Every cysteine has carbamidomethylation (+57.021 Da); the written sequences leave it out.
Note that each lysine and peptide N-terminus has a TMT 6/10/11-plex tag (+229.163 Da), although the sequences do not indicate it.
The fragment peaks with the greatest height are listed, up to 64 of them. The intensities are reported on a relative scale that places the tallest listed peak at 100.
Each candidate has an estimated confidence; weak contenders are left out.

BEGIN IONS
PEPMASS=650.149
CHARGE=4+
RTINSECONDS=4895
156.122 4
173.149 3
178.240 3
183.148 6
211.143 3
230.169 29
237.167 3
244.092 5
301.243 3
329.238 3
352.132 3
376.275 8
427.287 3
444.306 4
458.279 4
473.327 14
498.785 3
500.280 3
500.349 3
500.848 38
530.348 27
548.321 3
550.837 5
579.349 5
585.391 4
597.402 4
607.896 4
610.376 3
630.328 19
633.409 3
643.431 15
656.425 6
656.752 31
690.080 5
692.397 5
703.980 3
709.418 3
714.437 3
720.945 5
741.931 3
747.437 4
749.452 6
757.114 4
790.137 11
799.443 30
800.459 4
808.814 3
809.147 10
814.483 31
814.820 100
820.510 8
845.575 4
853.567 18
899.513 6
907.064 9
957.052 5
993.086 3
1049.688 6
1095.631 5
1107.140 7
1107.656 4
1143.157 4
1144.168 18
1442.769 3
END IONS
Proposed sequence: VEGDLKGPEVDIKGPK
Estimated confidence: confident
Modified residues: only the fixed ones; Theoretical neutral mass: 2596.5611 Da; Intensity explained: 42%; Protein match: AHNAK nucleoprotein (AHNAK, A0ABI8ARF9); Order taken from the database: G3-D4, L5-K6, P8-E9
Fragment ions:
500.85	y5(2+)
656.75	y12(3+)
799.44	b11(2+)
230.17	whole tag
530.35	y3
630.33	b4
473.33	y2
376.28	y1
749.45	y10(2+)
692.40	b9(2+)
579.35	b7(2+)
690.08	b13(3+)
550.84	b6(2+)
720.95	y9(2+)
458.28	b2
757.11	y15(3+)
444.31	y4(2+)
607.90	y7(2+)
329.24	b1
301.24	a1
237.17	y2(2+)
741.93	b10(2+)

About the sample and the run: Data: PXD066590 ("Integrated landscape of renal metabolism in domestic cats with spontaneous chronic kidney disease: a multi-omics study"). organism=Felis catus. Sample details: material: kidney cortex. Proteolysis: trypsin. Spectra were acquired on Orbitrap Fusion Lumos.